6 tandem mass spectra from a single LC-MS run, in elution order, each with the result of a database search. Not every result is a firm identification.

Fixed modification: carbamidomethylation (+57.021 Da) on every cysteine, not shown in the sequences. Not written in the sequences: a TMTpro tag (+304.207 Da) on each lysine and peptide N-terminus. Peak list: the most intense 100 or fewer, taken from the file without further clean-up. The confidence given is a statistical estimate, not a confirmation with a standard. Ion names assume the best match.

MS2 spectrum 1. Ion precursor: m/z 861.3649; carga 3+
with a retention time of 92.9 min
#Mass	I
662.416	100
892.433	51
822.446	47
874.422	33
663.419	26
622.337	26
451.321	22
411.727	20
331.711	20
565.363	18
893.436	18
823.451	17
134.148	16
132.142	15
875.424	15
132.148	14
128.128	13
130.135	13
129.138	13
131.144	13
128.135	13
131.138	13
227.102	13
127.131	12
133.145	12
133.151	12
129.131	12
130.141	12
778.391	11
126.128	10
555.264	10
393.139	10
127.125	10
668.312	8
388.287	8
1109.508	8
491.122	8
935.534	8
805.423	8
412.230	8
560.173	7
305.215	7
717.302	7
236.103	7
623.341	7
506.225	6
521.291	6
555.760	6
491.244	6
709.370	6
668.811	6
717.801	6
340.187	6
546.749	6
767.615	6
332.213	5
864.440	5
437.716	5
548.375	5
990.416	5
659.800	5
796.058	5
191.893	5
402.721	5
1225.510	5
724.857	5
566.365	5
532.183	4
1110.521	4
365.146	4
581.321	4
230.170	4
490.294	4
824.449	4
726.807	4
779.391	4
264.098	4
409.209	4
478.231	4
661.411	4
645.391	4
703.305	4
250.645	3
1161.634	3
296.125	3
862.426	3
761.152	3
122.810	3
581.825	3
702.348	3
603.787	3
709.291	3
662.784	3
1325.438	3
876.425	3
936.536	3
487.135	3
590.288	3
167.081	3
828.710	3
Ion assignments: 451.32 y1, 565.36 y2, 662.42 y3, 331.71 y3++, 822.45 y4, 411.73 y4++, 935.53 y5, 1161.63 y7, 581.32 y7++, 521.29 b2, 622.34 b3, 709.37 b4, 990.42 b6, 645.39 y3-NH3, 805.42 y4-NH3, 778.39 b5-H3PO4, 892.43 b6-H3PO4, 828.71 parent-H3PO4+++, 227.10 internal PE, 340.19 internal PEI, 305.22 tag ion, 126.13 tag reporter, 127.13 tag reporter, 127.13 tag reporter, 128.13 tag reporter, 128.14 tag reporter, 129.13 tag reporter, 129.14 tag reporter, 130.14 tag reporter, 130.14 tag reporter, 131.14 tag reporter, 131.14 tag reporter, 132.14 tag reporter, 132.15 tag reporter, 133.15 tag reporter, 133.15 tag reporter, 134.15 tag reporter, 332.21 y3++ iso1, 412.23 y4++ iso1, 566.37 y2 iso1, 581.83 y7++ iso1, 623.34 b3 iso1, 663.42 y3 iso1, 779.39 b5-H3PO4 iso1, 823.45 y4 iso1, 824.45 y4 iso2, 893.44 b6-H3PO4 iso1, 936.54 y5 iso1
Candidate: SETSS[+79.9663]NPS[+79.9663]S[+79.9663]PEICPNK (fairly high, 95%)

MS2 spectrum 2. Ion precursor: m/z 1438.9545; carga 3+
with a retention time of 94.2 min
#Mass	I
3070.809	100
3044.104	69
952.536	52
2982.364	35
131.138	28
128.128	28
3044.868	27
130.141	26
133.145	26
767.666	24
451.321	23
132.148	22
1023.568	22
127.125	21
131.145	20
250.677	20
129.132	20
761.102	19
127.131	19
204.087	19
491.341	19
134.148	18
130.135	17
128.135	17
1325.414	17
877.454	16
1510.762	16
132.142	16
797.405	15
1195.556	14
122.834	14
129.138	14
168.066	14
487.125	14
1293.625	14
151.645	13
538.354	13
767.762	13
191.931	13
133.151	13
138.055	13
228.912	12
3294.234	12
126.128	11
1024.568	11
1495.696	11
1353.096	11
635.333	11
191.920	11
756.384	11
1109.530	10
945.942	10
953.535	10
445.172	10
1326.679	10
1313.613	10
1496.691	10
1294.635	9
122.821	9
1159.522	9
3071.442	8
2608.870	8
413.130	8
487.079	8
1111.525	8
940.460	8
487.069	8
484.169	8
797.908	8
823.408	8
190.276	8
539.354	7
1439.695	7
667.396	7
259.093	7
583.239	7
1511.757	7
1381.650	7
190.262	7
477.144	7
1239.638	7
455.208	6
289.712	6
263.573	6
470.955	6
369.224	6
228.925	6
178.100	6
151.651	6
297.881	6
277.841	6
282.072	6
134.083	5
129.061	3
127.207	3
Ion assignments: 451.32 y1, 538.35 y2, 667.40 y3, 952.54 y6, 1023.57 y7, 1239.64 y9, 1326.68 y10, 1510.76 y12, 635.33 b3, 823.41 b5, 1293.63 b9, 1495.70 b11, 797.41 y13-H3PO4++, 126.13 tag reporter, 127.13 tag reporter, 127.13 tag reporter, 128.13 tag reporter, 128.14 tag reporter, 129.13 tag reporter, 129.14 tag reporter, 130.14 tag reporter, 130.14 tag reporter, 131.14 tag reporter, 131.15 tag reporter, 132.14 tag reporter, 132.15 tag reporter, 133.15 tag reporter, 133.15 tag reporter, 134.15 tag reporter, 539.35 y2 iso1, 797.91 y13-H3PO4++ iso1, 953.54 y6 iso1, 1024.57 y7 iso1, 1294.64 b9 iso1, 1496.69 b11 iso1, 1511.76 y12 iso1
Candidate: TNDSTEQNVSDGT[+79.9663]PMPDSYPTT[+79.9663]PSSTDAPTSESK selected as M+2 (low, 40%); else TNDSTEQNVSDGTPMPDS[+79.9663]YPTT[+79.9663]PSSTDAPTSESK selected as M+2 (very low, 15%); else TNDSTEQNVSDGT[+79.9663]PMPDS[+79.9663]YPTTPSSTDAPTSESK selected as M+2 (very low, 5%); else TNDSTEQNVSDGTPMPDSYPT[+79.9663]T[+79.9663]PSSTDAPTSESK selected as M+2 (very low, 5%)

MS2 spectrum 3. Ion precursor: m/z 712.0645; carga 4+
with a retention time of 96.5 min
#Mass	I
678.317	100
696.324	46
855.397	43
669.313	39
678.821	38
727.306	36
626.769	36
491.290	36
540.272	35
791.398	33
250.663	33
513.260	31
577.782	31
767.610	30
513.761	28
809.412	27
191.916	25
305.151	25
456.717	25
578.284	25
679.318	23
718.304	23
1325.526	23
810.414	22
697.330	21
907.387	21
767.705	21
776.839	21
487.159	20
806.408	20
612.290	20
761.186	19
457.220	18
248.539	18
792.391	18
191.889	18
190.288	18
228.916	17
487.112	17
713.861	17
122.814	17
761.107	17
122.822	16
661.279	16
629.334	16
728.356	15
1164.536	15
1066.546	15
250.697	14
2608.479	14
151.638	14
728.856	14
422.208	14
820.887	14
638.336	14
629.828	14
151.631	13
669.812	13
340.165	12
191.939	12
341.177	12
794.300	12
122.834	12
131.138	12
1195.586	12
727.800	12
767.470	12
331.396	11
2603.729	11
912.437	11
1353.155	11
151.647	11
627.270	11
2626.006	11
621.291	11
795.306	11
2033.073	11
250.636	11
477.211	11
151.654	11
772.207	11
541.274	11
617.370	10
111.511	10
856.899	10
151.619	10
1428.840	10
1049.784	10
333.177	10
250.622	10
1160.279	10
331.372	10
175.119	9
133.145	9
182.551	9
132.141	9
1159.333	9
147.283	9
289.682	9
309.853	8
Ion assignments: 175.12 y1, 540.27 y4, 794.30 y6, 907.39 y7, 1164.54 y10, 422.21 b5++, 626.77 b8++, 727.31 b10++, 776.84 b11++, 305.15 y5-H3PO4++, 696.32 y6-H3PO4, 809.41 y7-H3PO4, 1066.55 y10-H3PO4, 1195.59 y11-H3PO4, 617.37 b3-H3PO4, 912.44 b6-H3PO4, 456.72 b6-H3PO4++, 513.26 b7-H3PO4++, 577.78 b8-H3PO4++, 621.29 b9-H3PO4++, 661.28 b9-H2O++, 678.32 b10-H3PO4++, 718.30 b10-H2O++, 820.89 b13-H3PO4++, 131.14 tag reporter, 132.14 tag reporter, 133.15 tag reporter, 457.22 b6-H3PO4++ iso1, 513.76 b7-H3PO4++ iso1, 541.27 y4 iso1, 578.28 b8-H3PO4++ iso1, 627.27 b8++ iso1, 678.82 b10-H3PO4++ iso1, 679.32 b10-H3PO4++ iso2, 697.33 y6-H3PO4 iso1, 795.31 y6 iso1, 810.41 y7-H3PO4 iso1
Candidate: RSS[+79.9663]AGS[+79.9663]LESNVEGSIISS[+79.9663]PHMR (low, 55%); else RS[+79.9663]SAGS[+79.9663]LESNVEGSIISS[+79.9663]PHMR (low, 40%)

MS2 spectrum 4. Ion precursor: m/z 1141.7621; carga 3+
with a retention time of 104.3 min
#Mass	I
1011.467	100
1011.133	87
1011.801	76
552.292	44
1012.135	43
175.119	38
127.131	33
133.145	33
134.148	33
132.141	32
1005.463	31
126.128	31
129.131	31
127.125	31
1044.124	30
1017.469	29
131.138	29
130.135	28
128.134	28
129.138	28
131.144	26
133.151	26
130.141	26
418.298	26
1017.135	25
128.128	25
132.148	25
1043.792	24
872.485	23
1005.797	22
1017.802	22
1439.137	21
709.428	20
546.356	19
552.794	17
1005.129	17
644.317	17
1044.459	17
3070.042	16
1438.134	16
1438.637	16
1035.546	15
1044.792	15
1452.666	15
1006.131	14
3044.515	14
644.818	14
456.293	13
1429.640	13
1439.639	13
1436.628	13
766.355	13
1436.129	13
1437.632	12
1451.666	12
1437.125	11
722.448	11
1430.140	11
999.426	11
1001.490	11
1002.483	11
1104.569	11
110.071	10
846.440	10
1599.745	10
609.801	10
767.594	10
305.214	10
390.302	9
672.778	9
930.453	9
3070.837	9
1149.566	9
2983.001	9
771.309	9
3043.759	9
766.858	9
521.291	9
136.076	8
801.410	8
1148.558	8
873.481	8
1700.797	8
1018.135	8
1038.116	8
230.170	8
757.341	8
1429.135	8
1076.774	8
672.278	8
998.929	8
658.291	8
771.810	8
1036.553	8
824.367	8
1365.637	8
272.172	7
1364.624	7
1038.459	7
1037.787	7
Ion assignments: 175.12 y1, 722.45 y3, 552.29 y6++, 609.80 y7++, 418.30 b1, 546.36 b2, 872.49 b4, 1035.55 b5, 644.32 y8-H3PO4++, 766.36 y10-H3PO4++, 1104.57 b6-H3PO4, 390.30 a1, 110.07 H immonium, 136.08 Y immonium, 305.21 tag ion, 126.13 tag reporter, 127.13 tag reporter, 127.13 tag reporter, 128.13 tag reporter, 128.13 tag reporter, 129.13 tag reporter, 129.14 tag reporter, 130.14 tag reporter, 130.14 tag reporter, 131.14 tag reporter, 131.14 tag reporter, 132.14 tag reporter, 132.15 tag reporter, 133.15 tag reporter, 133.15 tag reporter, 134.15 tag reporter, 552.79 y6++ iso1, 644.82 y8-H3PO4++ iso1, 766.86 y10-H3PO4++ iso1, 873.48 b4 iso1, 1036.55 b5 iso1
Candidate: LQYYYS[+79.9663]T[+79.9663]S[+79.9663]EDEDS[+79.9663]DHEDKDR (fairly high, 95%)

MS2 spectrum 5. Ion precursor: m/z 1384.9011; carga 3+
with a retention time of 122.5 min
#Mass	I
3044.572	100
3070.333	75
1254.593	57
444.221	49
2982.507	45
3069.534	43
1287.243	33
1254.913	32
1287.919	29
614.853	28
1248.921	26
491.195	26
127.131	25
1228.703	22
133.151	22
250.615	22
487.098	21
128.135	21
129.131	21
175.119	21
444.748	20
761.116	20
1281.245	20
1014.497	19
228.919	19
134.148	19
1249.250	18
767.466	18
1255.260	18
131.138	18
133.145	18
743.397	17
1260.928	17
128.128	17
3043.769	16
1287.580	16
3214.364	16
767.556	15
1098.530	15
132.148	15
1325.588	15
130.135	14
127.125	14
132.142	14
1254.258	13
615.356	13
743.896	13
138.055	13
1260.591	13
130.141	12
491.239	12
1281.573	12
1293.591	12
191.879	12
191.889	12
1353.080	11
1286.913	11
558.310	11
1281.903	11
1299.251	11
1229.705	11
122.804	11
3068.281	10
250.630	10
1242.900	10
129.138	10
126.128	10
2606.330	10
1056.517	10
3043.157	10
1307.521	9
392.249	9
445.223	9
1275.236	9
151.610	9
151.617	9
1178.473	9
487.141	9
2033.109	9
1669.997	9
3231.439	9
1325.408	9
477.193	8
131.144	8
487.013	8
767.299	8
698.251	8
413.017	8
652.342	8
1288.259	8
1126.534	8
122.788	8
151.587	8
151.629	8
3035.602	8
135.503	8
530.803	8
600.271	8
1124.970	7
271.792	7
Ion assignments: 175.12 y1, 444.22 y4, 698.25 y6, 392.25 b1, 444.75 b6++, 558.31 b9++, 1228.70 b10, 614.85 b10++, 743.40 b12++, 1014.50 b18++, 600.27 y6-H3PO4, 1307.52 y13-H3PO4, 1056.52 b19-NH3++, 1325.59 b24-H3PO4++, 126.13 tag reporter, 127.13 tag reporter, 127.13 tag reporter, 128.13 tag reporter, 128.14 tag reporter, 129.13 tag reporter, 129.14 tag reporter, 130.14 tag reporter, 130.14 tag reporter, 131.14 tag reporter, 131.14 tag reporter, 132.14 tag reporter, 132.15 tag reporter, 133.15 tag reporter, 133.15 tag reporter, 134.15 tag reporter, 445.22 y4 iso1, 615.36 b10++ iso1, 743.90 b12++ iso1, 1229.71 b10 iso1
Candidate: SAGRPDAVGLPCPGGSEDTAS[+79.9663]DVS[+79.9663]EPSGS[+79.9663]AVSS[+79.9663]PGDR (very low, 25%); else SAGRPDAVGLPCPGGSEDTAS[+79.9663]DVS[+79.9663]EPS[+79.9663]GSAVSS[+79.9663]PGDR (very low, 25%); else SAGRPDAVGLPCPGGSEDT[+79.9663]ASDVS[+79.9663]EPSGS[+79.9663]AVSS[+79.9663]PGDR (very low, 10%); else SAGRPDAVGLPCPGGSEDT[+79.9663]ASDVS[+79.9663]EPS[+79.9663]GSAVSS[+79.9663]PGDR (very low, 10%)

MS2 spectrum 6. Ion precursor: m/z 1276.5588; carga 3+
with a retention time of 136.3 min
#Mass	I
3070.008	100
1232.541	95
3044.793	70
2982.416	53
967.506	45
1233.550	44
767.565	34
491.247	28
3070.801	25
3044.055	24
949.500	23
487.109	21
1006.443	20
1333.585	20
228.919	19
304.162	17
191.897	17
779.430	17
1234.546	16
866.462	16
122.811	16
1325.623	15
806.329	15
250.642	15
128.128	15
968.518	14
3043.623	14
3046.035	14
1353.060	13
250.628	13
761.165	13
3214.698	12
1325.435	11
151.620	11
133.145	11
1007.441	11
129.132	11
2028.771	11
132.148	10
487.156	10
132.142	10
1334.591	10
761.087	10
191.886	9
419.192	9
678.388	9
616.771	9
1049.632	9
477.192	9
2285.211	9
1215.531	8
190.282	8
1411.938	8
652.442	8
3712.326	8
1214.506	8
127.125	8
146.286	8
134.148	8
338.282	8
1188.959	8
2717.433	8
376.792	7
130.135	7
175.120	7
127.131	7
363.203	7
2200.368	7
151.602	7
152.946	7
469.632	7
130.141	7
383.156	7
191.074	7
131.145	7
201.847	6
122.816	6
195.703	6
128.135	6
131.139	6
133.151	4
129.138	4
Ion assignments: 175.12 y1, 304.16 y2, 419.19 y3, 806.33 y7, 1006.44 y9, 1232.54 y11, 616.77 y11++, 1333.59 y12, 678.39 b3, 779.43 b4, 866.46 b5, 967.51 b6, 949.50 b6-H2O, 127.13 tag reporter, 127.13 tag reporter, 128.13 tag reporter, 128.14 tag reporter, 129.13 tag reporter, 129.14 tag reporter, 130.14 tag reporter, 130.14 tag reporter, 131.14 tag reporter, 131.15 tag reporter, 132.14 tag reporter, 132.15 tag reporter, 133.15 tag reporter, 133.15 tag reporter, 134.15 tag reporter, 968.52 b6 iso1, 1007.44 y9 iso1, 1233.55 y11 iso1, 1234.55 y11 iso2, 1334.59 y12 iso1
Candidate: MELTSTPS[+79.9663]QESAGGDLQS[+79.9663]PLTPESINGTDDER selected as M+1 (low, 40%); else MELTSTPSQES[+79.9663]AGGDLQS[+79.9663]PLTPESINGTDDER selected as M+1 (very low, 25%); else MELTSTPS[+79.9663]QES[+79.9663]AGGDLQSPLTPESINGTDDER selected as M+1 (very low, 15%)

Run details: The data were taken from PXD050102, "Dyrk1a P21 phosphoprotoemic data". Sample from Mus musculus. Proteins were cut into peptides with trypsin. Acquisition: HCD on Orbitrap Fusion.